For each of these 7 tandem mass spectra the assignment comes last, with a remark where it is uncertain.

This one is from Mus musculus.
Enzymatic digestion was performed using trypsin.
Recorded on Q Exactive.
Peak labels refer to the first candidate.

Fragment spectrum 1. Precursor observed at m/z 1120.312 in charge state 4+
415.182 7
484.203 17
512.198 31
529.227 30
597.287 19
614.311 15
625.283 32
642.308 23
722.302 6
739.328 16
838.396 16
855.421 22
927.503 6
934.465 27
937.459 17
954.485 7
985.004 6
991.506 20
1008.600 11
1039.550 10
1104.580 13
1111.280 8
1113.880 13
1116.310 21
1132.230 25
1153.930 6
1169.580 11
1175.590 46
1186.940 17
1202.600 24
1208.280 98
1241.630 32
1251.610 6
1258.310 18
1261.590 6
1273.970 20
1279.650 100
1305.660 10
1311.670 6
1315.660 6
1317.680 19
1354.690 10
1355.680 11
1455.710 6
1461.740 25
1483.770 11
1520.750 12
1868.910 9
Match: unknown
Precursor neutral mass: 4477.219 Da

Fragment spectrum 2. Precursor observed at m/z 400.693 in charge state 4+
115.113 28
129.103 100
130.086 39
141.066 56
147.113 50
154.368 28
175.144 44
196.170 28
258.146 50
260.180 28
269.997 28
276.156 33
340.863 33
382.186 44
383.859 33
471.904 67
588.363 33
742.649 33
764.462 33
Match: no peptide assigned
Precursor neutral mass: 1598.743 Da

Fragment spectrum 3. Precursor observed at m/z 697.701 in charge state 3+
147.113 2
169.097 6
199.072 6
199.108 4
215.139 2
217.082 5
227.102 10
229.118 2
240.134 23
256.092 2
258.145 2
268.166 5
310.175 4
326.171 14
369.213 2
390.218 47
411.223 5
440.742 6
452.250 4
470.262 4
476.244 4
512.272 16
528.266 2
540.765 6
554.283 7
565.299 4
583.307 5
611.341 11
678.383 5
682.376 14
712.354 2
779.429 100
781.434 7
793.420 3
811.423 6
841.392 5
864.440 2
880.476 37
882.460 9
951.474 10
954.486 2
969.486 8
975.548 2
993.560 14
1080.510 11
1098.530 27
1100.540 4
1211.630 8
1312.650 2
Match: no peptide assigned
Precursor neutral mass: 2090.081 Da

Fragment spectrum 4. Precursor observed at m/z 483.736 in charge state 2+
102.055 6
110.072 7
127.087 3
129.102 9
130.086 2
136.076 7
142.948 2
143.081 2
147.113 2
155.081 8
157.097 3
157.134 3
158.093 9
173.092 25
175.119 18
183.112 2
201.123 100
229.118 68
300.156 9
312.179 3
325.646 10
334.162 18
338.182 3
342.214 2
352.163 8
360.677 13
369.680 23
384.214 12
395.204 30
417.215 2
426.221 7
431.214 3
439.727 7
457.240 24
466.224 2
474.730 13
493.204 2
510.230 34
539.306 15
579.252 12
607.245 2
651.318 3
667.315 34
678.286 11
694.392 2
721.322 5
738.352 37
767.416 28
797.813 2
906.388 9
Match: unassigned
Precursor neutral mass: 965.457 Da

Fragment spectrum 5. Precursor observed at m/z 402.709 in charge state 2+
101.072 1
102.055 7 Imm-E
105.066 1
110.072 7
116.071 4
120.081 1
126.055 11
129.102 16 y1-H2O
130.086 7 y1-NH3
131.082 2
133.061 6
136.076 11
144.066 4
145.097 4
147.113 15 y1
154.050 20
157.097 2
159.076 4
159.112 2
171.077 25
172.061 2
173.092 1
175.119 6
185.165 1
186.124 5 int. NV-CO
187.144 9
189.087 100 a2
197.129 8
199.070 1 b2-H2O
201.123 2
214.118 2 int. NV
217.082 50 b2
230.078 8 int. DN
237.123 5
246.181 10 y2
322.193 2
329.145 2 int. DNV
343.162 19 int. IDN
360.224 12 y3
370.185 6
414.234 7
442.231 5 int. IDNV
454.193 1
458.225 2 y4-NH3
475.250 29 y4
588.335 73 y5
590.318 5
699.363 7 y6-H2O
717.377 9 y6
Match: SEIDNVK - 95%
Chemical formula: C33H57N9O14 | Monoisotopic mass: 803.4025 Da | Precursor neutral mass: 803.403 Da | Residues the ladder does not order: none

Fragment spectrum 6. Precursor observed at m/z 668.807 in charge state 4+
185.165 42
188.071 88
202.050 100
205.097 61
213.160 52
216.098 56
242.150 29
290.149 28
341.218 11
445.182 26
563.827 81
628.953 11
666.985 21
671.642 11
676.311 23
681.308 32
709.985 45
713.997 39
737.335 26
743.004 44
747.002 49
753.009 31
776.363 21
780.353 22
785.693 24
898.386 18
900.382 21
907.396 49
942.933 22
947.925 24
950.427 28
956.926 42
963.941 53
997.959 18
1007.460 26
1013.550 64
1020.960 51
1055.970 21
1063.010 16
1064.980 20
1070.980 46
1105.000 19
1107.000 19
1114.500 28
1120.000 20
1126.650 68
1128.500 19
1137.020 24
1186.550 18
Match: unassigned
Precursor neutral mass: 2671.199 Da

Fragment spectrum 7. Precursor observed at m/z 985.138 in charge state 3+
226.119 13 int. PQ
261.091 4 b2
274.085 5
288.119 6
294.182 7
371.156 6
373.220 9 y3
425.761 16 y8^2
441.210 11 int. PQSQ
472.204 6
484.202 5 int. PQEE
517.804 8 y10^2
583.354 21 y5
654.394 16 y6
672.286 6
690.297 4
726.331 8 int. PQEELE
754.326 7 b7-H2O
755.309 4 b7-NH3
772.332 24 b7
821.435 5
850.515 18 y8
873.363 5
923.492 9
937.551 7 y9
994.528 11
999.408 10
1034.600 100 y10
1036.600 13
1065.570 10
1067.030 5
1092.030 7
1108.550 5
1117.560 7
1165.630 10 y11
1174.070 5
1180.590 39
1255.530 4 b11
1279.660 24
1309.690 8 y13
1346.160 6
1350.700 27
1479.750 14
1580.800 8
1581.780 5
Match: EMAPQSQPQEELEM(+15.99)GSMPSPVAPLPTR - 90%
Chemical formula: C124H201N33O44S3 | Monoisotopic mass: 2952.3667 Da | Precursor neutral mass: 2952.392 Da | Residues the ladder does not order: E1-M2, A3-Q7, P8-E11, L12-M14, G15-S16, P20-V21, P23-L24, P25-R27